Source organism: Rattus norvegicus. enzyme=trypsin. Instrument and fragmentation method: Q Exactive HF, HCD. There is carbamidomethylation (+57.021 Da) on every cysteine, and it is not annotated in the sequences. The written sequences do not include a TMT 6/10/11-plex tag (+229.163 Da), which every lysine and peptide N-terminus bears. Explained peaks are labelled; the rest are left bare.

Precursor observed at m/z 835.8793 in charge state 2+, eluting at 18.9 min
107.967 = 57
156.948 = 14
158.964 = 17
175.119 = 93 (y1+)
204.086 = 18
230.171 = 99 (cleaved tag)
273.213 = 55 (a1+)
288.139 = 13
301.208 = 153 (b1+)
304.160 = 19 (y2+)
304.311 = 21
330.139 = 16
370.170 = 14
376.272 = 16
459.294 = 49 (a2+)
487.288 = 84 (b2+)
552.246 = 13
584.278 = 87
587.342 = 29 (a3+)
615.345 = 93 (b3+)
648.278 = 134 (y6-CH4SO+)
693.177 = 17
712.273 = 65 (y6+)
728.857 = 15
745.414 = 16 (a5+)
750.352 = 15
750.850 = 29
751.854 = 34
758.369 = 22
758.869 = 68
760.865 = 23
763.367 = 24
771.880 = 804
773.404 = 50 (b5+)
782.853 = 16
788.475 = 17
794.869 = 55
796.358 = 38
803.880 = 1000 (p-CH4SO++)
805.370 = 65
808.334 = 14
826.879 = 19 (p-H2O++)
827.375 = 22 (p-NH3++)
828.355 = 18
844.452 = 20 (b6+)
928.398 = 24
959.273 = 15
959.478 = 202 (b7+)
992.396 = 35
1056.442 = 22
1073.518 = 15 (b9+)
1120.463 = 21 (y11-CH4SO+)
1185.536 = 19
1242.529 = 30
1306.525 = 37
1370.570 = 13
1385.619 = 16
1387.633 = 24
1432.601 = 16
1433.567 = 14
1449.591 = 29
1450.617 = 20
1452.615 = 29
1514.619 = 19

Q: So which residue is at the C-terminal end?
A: R, arginine.

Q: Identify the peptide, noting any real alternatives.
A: AWQGTADGGM[Oxidation]M[Oxidation]ER
Est. probability: 99%
Other contenders: none in contention

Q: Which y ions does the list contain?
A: y1, y2 and y6.

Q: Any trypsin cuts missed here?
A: It has none.

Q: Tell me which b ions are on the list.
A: b1, b2, b3, b5, b6, b7 and b9.